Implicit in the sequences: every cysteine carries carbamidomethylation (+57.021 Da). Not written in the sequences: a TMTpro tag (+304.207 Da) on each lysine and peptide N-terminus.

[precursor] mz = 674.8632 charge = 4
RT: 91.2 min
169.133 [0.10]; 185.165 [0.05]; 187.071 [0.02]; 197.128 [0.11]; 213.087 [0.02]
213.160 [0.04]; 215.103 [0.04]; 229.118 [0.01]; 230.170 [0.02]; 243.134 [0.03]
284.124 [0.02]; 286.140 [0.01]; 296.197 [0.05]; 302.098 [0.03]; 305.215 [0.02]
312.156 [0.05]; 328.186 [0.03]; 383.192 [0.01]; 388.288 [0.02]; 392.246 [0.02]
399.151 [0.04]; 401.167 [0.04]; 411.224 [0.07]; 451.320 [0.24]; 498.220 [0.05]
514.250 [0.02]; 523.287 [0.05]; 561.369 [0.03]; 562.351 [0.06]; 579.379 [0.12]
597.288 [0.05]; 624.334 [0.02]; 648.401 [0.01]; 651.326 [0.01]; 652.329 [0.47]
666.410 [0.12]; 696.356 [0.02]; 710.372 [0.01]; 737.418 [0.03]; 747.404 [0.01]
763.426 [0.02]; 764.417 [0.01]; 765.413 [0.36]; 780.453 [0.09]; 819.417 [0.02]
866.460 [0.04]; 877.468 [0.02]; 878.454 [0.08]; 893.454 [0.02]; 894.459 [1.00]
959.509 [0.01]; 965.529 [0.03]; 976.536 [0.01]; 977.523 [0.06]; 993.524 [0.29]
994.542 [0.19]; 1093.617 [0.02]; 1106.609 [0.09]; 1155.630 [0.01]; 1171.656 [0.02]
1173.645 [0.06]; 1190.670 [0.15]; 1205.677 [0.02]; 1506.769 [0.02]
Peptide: SMEIEVLVDADPVVDNSQK (confidence 0.99)
Modifications: only the fixed ones | Intensity explained: 94% | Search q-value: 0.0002 | Protein match: Cytosolic acyl coenzyme A thioester hydrolase (Acot7, Q64559) | Observed mass: 2695.424 Da | Residues whose order the peaks leave open: D9-D11, V14-D15
Explained peaks:
894.459	b5
652.329	b3
765.413	b4
993.524	b6
451.320	y1
994.542	y6
1190.670	y8
666.410	y3
579.379	y2
197.128	PV internal
169.133	PV-CO internal
780.453	y4
1106.609	b7
878.454	y5-NH3
411.224	DPVV internal
562.351	y2-NH3
977.523	y6-NH3
1173.645	y8-NH3
523.287	b2
185.165	VL-CO internal
312.156	DPV internal
296.197	PVV internal
866.460	a5
399.151	DADP internal
215.103	VD internal
213.160	VL internal
401.167	VDAD internal
302.098	DAD internal
243.134	EI internal
737.418	a4
328.186	LVD internal
965.529	a6
561.369	y2-H2O
392.246	b1
763.426	y4-NH3
305.215	cleaved tag
624.334	a3
877.468	y5-H2O
1506.769	b11
187.071	DA internal
284.124	ADP internal
213.087	DP internal
1205.677	b8
1093.617	y7
383.192	ADPV internal
648.401	y3-H2O
976.536	y6-H2O
286.140	VDA internal
747.404	b4-H2O
229.118	EV internal

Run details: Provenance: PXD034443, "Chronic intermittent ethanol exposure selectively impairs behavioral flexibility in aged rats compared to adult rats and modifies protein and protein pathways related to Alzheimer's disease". Sampled organism(s): Rattus norvegicus. The sample: material: hippocampus; time: young adult (8 weeks old at start); tmt mix: ethanol gavage and water gavage rats; fraction: 16. Digestion: trypsin. MS used: Q Exactive HF.